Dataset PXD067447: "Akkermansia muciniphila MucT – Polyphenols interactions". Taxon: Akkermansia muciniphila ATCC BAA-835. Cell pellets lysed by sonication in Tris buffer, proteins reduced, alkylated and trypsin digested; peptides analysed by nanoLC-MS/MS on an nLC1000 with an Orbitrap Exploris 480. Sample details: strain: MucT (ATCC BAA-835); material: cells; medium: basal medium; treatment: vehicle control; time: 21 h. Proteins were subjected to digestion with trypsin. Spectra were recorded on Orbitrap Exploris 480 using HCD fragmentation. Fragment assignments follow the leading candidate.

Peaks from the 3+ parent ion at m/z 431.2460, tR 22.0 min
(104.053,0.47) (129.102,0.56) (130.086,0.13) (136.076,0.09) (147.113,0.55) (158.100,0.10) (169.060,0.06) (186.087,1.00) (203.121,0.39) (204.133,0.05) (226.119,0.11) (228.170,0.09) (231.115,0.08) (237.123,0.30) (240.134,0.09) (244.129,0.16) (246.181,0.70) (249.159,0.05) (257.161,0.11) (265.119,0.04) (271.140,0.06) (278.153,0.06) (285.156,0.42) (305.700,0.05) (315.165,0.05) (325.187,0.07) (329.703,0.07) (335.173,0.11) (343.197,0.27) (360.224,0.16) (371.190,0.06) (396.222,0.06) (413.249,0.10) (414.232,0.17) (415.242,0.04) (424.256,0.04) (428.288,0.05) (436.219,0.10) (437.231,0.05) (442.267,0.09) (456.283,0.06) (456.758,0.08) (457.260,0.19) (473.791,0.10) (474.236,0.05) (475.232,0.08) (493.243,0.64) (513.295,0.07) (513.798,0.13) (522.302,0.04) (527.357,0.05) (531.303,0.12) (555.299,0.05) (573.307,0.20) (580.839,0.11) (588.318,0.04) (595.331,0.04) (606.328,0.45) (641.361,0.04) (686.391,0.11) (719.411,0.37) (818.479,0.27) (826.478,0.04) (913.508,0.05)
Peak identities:
| m/z | ion |
|---|---|
| 104.053 | immonium M |
| 129.102 | y1-H2O |
| 130.086 | y1-NH3 |
| 147.113 | y1 |
| 203.121 | a2 |
| 228.170 | internal KV |
| 231.115 | b2 |
| 244.129 | internal DK |
| 278.153 | y2 |
| 335.173 | y3 |
| 343.197 | internal VDK |
| 436.219 | y4 |
| 442.267 | internal VDKV |
| 456.283 | internal DKVI |
| 473.791 | y9(2+) |
| 474.236 | b4 |
| 475.232 | y5-H2O |
| 493.243 | y5 |
| 522.302 | y10-H2O(2+) |
| 531.303 | y10(2+) |
| 555.299 | b5-H2O |
| 573.307 | b5 |
| 580.839 | y11(2+) |
| 588.318 | y6-H2O |
| 606.328 | y6 |
| 686.391 | b6 |
| 719.411 | y7 |
| 818.479 | y8 |
Possible identities:
* MVDKVILGTGMK (fairly high, 90%)
PTMs: none
Share of listed intensity explained: 54%
Bonds covered: 11 of 11
Taxon: Akkermansia muciniphila